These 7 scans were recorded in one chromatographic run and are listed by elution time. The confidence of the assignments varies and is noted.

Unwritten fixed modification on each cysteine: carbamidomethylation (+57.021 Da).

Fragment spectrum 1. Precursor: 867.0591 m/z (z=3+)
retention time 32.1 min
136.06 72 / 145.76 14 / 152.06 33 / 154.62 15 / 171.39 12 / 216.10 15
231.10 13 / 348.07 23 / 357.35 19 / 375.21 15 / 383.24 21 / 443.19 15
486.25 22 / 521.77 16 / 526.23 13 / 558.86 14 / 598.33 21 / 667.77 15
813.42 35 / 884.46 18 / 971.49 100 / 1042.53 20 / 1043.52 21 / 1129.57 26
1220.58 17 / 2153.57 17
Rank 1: ASNTS[+79.9663]TPTKGNTETSASASQTNHVK, probability 0.25; or ASNTST[+79.9663]PTKGNTETSASASQTNHVK, probability 0.20; or AS[+79.9663]NTSTPTKGNTETSASASQTNHVK, probability 0.15; or ASNT[+79.9663]STPTKGNTETSASASQTNHVK, probability 0.10
Too few site-determining ions to place the modification firmly.
Fragment matches (top candidate): {"216.10": "internal-NT", "231.10": "internal-TE", "383.24": "y3+", "443.19": "b5-H3PO4+", "486.25": "y9++", "521.77": "y10++", "598.33": "y5+", "813.42": "y7+", "884.46": "y8+", "971.49": "y9+", "1042.53": "y10+", "1043.52": "y10+ isotope", "1129.57": "y11+"}

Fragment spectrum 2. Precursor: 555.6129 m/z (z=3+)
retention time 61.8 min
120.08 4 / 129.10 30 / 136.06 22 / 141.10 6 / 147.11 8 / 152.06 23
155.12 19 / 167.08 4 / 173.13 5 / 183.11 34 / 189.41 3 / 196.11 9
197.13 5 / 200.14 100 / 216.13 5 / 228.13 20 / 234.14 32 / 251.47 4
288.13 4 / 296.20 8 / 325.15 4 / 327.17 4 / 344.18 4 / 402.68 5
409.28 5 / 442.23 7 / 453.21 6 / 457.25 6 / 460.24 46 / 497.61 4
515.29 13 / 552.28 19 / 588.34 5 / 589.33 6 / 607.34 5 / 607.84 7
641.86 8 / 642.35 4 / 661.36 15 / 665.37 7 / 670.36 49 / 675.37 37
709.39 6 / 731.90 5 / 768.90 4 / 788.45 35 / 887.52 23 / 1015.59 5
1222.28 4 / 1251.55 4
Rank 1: NLGS[+79.9663]PTQVISKPESK, probability 0.99
PTMs: phosphorylation on S4
Calculated monoisotopic mass: 1663.8182 Da
Mass error: -0.8 ppm
Matched intensity: 64%
Backbone bonds with an ion: 10 of 14
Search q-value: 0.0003
Residues the ladder does not order: N1-L2, G3-S4, P5-T6, P12-E13
Fragment matches: {"129.10": "y1-H2O+", "147.11": "y1+", "200.14": "a2+", "216.13": "y2-H2O+", "228.13": "b2+", "234.14": "y2+", "327.17": "internal-PTQ", "442.23": "y4-H2O+", "460.24": "y4+", "552.28": "b6-H3PO4+", "588.34": "y5+", "607.34": "y11++", "607.84": "y11++ isotope", "641.86": "y12-H3PO4++", "670.36": "y13-H3PO4++", "675.37": "y6+", "788.45": "y7+", "887.52": "y8+", "1015.59": "y9+"}

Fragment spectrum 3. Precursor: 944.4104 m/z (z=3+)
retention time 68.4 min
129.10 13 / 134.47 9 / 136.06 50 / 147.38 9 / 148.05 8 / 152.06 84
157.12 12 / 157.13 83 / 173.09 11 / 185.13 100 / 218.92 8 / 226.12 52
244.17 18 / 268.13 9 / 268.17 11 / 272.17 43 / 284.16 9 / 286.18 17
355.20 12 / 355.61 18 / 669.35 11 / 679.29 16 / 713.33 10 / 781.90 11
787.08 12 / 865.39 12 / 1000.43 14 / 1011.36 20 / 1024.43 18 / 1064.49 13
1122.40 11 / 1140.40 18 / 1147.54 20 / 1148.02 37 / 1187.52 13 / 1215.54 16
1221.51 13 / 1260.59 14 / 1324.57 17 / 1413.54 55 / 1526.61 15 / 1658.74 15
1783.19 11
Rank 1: LATSSASSQSHTFISSVESECHSS[+79.9663]PK, probability 0.60; or LATSSASSQSHTFISSVESECHS[+79.9663]SPK, probability 0.30
Too few site-determining ions to place the modification firmly.
Fragment matches (top candidate): {"129.10": "y1-H2O+", "157.13": "a2+", "185.13": "b2+", "244.17": "y2+", "268.17": "b3-H2O+", "286.18": "b3+", "355.20": "b4-H2O+", "1011.36": "y8+", "1122.40": "y9-H2O+", "1140.40": "y9+", "1221.51": "y22-NH3++", "1413.54": "y12+", "1526.61": "y13+"}

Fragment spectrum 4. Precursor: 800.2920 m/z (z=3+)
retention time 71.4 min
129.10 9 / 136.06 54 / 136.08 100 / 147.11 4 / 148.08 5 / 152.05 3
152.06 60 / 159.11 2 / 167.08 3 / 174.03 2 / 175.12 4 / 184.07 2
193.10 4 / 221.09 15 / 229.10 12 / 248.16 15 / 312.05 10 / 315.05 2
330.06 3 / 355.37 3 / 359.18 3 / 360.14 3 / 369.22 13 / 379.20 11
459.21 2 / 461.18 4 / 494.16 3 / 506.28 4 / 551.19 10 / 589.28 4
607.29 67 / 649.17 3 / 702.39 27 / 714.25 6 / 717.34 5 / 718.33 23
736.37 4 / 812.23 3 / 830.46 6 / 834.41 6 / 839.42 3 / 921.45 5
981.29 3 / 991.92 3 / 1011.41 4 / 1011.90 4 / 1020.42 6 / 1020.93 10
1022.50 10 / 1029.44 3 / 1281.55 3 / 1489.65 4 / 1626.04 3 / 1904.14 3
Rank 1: YGGDS[+79.9663]DHPS[+79.9663]DGETSVQPMMTK, probability 0.85
PTMs: phosphorylation on S5 and phosphorylation on S9
Calculated monoisotopic mass: 2397.8532 Da
Mass error: +0.4 ppm
Matched intensity: 52%
Backbone bonds with an ion: 9 of 20
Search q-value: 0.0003
Residues the ladder does not order: Y1-G2, G3-H7, P8-E12, V15-Q16, P17-M18
Fragment matches: {"129.10": "y1-H2O+", "136.08": "immonium Y", "147.11": "y1+", "193.10": "a2+", "221.09": "b2+", "229.10": "internal-PM", "248.16": "y2+", "359.18": "y6-H2O++", "360.14": "internal-PMM", "379.20": "y3+", "589.28": "y5-H2O+", "607.29": "y5+", "714.25": "b7-H3PO4+", "717.34": "y6-H2O+", "718.33": "y6-NH3+", "812.23": "b7+", "834.41": "y7+", "921.45": "y8+", "1022.50": "y9+", "1489.65": "y14-H3PO4+"}

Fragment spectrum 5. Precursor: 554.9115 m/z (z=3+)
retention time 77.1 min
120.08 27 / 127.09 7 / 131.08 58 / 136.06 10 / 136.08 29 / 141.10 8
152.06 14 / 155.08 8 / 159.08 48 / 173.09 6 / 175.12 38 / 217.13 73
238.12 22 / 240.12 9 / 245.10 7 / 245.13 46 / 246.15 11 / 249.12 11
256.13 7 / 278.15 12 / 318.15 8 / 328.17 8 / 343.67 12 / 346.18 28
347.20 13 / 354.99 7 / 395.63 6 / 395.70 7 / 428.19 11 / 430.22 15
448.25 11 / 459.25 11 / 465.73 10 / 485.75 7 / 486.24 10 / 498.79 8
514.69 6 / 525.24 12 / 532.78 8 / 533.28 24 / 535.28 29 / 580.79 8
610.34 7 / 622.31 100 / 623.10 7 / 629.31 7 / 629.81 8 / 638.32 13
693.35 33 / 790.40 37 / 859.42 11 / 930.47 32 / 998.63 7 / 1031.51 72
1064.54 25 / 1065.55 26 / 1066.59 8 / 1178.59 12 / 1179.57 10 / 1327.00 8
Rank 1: SAMPFTAS[+79.9663]PASSTTAR, probability 0.99
PTMs: phosphorylation on S8
Calculated monoisotopic mass: 1661.7120 Da
Mass error: +0.4 ppm
Matched intensity: 69%
Backbone bonds with an ion: 9 of 15
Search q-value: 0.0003
Residues the ladder does not order: S1-A2, M3-S8
Fragment matches: {"120.08": "immonium F", "131.08": "a2+", "155.08": "internal-TA-H2O", "159.08": "b2+", "173.09": "internal-TA", "175.12": "y1+", "217.13": "internal-PF-CO", "238.12": "internal-PAS-H2O", "245.13": "internal-PF", "246.15": "y2+", "249.12": "internal-FT", "256.13": "internal-PAS", "328.17": "internal-PFT-H2O", "346.18": "internal-PFT", "347.20": "y3+", "395.70": "y8++", "430.22": "y9-H3PO4++", "448.25": "y4+", "465.73": "y10-H3PO4++", "535.28": "y5+", "622.31": "y6+", "638.32": "y13-H3PO4++", "693.35": "y7+", "790.40": "y8+", "859.42": "y9-H3PO4+", "930.47": "y10-H3PO4+", "1031.51": "y11-H3PO4+", "1178.59": "y12-H3PO4+"}

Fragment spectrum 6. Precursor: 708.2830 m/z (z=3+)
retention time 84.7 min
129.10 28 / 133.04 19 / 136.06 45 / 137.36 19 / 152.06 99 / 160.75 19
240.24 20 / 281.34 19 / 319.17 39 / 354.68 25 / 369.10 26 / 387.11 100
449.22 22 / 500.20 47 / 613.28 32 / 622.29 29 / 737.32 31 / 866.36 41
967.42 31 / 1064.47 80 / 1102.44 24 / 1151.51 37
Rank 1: S[+79.9663]DSDLLTCSPTEDATMGSR, probability 0.60; or SDS[+79.9663]DLLTCSPTEDATMGSR, probability 0.35
Too few site-determining ions to place the modification firmly.
Fragment matches (top candidate): {"133.04": "immonium C(cam)", "319.17": "y3+", "387.11": "b4-H3PO4+", "500.20": "b5-H3PO4+", "613.28": "b6-H3PO4+", "622.29": "y6+", "737.32": "y7+", "866.36": "y8+", "967.42": "y9+", "1064.47": "y10+", "1151.51": "y11+"}

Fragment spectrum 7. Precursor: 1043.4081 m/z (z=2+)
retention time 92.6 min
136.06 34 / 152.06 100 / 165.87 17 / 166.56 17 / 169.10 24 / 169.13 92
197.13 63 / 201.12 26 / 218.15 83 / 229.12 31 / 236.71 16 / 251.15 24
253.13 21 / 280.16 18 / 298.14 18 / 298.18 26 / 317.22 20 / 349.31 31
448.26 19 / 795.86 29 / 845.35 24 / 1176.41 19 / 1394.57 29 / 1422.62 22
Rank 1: EVAPVTNFS[+79.9663]DS[+79.9663]DDTMVAK, probability 0.20; or EVAPVT[+79.9663]NFSDS[+79.9663]DDTMVAK, probability 0.15; or EVAPVT[+79.9663]NFS[+79.9663]DSDDTMVAK, probability 0.10; or EVAPVTNFS[+79.9663]DSDDT[+79.9663]MVAK, probability 0.05
Too few site-determining ions to place the modification firmly.
Fragment matches (top candidate): {"201.12": "a2+", "218.15": "y2+", "229.12": "b2+", "280.16": "internal-PVT-H2O", "298.18": "internal-PVT", "317.22": "y3+", "448.26": "y4+"}

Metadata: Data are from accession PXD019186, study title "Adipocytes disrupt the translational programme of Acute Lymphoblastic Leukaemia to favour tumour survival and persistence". Organism(s): Homo sapiens. Sample conditions: strain: Nalm-6; material: leukaemia cells isolated from co-culture; health: acute lymphoblastic leukaemia; medium: RPMI 1640 with 10% FBS; extract: phosphopeptides (TiO2 enrichment). Enzyme: trypsin. The spectra come from Q Exactive, and fragmentation was by HCD.